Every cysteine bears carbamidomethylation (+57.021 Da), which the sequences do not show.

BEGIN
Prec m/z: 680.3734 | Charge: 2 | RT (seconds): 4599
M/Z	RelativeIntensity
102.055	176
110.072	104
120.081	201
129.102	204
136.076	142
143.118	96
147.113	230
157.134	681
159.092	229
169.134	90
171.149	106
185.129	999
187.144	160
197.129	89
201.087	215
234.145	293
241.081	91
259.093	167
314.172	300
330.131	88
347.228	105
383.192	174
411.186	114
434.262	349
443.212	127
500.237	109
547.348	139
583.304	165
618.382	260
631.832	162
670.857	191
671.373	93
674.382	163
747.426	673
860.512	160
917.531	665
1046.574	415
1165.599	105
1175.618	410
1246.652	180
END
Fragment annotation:
147.113: y1 +K
234.145: y2 +S
347.228: y3 +I
434.262: y4 +S
547.348: y5 +L
618.382: y6 +A
747.426: y7 +E
860.512: y8 +I
917.531: y9 +G
1046.574: y10 +E
1175.618: y11 +E
1246.652: y12 +A
185.129: b2 +LA
314.172: b3 +E
443.212: b4 +E
500.237: b5 +G
129.102: y1-H2O
157.134: a2
671.373: prec-H2O^2
201.087: internal-AE
241.081: internal-EE-H2O
259.093: internal-EE
330.131: internal-AEE
102.055: Imm-E
Rank 1: LAEEGIEALSISK - 0.99
Theoretical neutral mass: 1358.7293 Da
Share of listed intensity explained: 76%
Bonds covered: 12 of 12
Protein's organism: Pristionchus pacificus
Neutral mass: 1358.732 Da

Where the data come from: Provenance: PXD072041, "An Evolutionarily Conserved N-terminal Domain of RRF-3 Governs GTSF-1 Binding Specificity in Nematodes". Species listed for the study: Caenorhabditis briggsae and Pristionchus pacificus. Recorded for this sample: material: whole animals (gravid adults); genotype: wild type; treatment: IgG control (rabbit IgG); time: adult; extract: immunoprecipitation. Protease: trypsin. How were the spectra acquired? On Q Exactive Plus, using HCD.